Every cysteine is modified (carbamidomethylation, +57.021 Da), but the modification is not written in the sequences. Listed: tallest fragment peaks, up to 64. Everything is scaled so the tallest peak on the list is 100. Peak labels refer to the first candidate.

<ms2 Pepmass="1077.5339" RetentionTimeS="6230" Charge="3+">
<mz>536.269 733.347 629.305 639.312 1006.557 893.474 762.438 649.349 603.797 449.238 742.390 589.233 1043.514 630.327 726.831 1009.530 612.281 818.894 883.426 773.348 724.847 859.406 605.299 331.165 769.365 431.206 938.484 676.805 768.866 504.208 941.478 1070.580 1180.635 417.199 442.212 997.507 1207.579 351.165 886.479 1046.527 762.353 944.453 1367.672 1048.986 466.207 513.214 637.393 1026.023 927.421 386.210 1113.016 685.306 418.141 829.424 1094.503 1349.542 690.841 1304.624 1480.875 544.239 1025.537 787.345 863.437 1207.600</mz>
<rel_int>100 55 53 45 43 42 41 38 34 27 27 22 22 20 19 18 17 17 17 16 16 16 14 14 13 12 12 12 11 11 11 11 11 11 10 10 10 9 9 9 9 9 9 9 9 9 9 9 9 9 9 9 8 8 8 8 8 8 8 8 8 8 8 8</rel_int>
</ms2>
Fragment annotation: 536.269: y5 | 629.305: b6 | 1006.557: y9 | 893.474: y8 | 762.438: y7 | 649.349: y6 | 449.238: y4 | 742.390: b7 | 1043.514: b10 | 612.281: b6-NH3 | 724.847: y13-NH3++ | 331.165: y3-NH3 | 944.453: b9 | 513.214: b5-NH3 | 927.421: b9-NH3 | 829.424: b8
Suggested sequence: IACANVLSDVYAMGAVEVDNMLMLLSTSNK as its M+1 isotope
Confidence: about even, 60%
Next best: IACANVLSDVYAMGAVEVDN[Deamidated]MLMLLSTSNK, less likely, 25%

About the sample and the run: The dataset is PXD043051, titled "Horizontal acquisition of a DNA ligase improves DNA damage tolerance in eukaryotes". Species of origin: Adineta vaga. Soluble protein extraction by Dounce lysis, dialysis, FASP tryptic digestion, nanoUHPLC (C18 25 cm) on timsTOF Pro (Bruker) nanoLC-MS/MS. Sample details: material: whole animal soluble protein extract. The protease used was trypsin. Instrument for these spectra: timsTOF Pro.